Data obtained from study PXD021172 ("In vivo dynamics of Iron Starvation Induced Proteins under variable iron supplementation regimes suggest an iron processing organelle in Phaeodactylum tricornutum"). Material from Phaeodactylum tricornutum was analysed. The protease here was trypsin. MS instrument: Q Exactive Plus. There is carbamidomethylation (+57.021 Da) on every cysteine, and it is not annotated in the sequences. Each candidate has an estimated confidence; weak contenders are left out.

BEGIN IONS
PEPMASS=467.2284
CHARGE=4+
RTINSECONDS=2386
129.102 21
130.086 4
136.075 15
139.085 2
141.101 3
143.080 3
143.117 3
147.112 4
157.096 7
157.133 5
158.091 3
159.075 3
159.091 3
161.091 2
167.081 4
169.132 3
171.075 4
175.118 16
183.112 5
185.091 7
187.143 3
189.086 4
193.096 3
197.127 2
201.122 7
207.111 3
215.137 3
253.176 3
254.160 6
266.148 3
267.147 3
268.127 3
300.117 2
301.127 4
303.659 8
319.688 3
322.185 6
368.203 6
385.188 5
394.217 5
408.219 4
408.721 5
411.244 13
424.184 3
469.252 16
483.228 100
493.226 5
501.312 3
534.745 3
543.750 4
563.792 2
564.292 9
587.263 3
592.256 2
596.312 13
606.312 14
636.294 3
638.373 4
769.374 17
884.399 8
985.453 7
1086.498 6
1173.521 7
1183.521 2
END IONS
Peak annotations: [(136.08, "immonium Y"), (157.10, "int(PS-CO)"), (158.09, "y1-NH3"), (161.09, "int(ST-CO)"), (167.08, "int(PS-H2O)"), (171.08, "int(ST-H2O)"), (175.12, "y1"), (185.09, "int(PS)"), (189.09, "int(ST)"), (254.16, "b2"), (301.13, "int(YH)"), (303.66, "y4(2+)"), (322.19, "y2"), (368.20, "b3"), (385.19, "y5(2+)"), (469.25, "y3"), (483.23, "b4"), (493.23, "y7(2+)"), (534.75, "y8-H2O(2+)"), (543.75, "y8(2+)"), (587.26, "y9(2+)"), (596.31, "b5"), (606.31, "y4"), (769.37, "y5"), (884.40, "y6"), (985.45, "y7"), (1086.50, "y8"), (1173.52, "y9")]
What it could be:
1) RPNDLPSTTDYHFFR, probability 99%
PTMs: none
Molecular formula: C84H120N24O25
Mass error: -0.6 ppm
Backbone bonds with an ion: 13 of 14
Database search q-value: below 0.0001
From protein: Uncharacterized protein (PTTT1_LOCUS26190, A0A8J9X330)
Observed mass: 1864.884 Da
Order taken from the database: R1-P2